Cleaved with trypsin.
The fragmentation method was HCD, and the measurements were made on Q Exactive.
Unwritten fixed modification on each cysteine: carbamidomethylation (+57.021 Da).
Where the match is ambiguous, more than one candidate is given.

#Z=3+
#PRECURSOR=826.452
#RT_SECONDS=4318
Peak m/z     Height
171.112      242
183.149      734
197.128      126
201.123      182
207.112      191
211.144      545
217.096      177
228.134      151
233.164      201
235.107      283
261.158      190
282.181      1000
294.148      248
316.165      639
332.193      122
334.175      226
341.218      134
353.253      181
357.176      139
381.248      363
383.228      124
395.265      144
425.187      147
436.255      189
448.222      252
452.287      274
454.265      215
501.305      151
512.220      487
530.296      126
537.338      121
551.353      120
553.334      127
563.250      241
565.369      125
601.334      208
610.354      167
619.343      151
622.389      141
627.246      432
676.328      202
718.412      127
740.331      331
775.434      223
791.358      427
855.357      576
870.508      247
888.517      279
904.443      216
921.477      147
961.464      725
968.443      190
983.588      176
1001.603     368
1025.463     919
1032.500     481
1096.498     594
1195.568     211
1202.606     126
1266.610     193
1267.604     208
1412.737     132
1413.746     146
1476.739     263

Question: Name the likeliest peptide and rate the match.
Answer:
* FSVLTAVGLLPIAVAGIDIDSMM[Oxidation]K, 95%

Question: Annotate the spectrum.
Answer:
294.148 y2 +M[Oxidation]K
425.187 y3 +M
512.220 y4 +S
627.246 y5 +D
740.331 y6 +I
855.357 y7 +D
968.443 y8 +I
1025.463 y9 +G
1096.498 y10 +A
1195.568 y11 +V
1266.610 y12 +A
1476.739 y14 +PI
235.107 b2 +FS
334.175 b3 +V
619.343 b6 +LTA
718.412 b7 +V
775.434 b8 +G
888.517 b9 +L
1001.603 b10 +L
448.222 y4-CH4SO
563.250 y5-CH4SO
676.328 y6-CH4SO
791.358 y7-CH4SO
904.443 y8-CH4SO
961.464 y9-CH4SO
1032.500 y10-CH4SO
1202.606 y12-CH4SO
1412.737 y14-CH4SO
217.096 b2-H2O
316.165 b3-H2O
530.296 b5-H2O
601.334 b6-H2O
870.508 b9-H2O
983.588 b10-H2O
207.112 a2
171.112 int. AV
183.149 int. LP-CO
211.144 int. LP
228.134 int. AVG
282.181 int. PIA
341.218 int. AVGL
357.176 int. AGID
381.248 int. GLLP
395.265 int. LPIA
452.287 int. PIAVA
1267.604 y12 iso1
1413.746 y14-CH4SO iso1

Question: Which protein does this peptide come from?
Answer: Glucose-6-phosphate isomerase (pgi, A3DBX9, Acetivibrio thermocellus), residues 208 to 231.

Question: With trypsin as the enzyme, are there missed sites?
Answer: Missed sites: 0.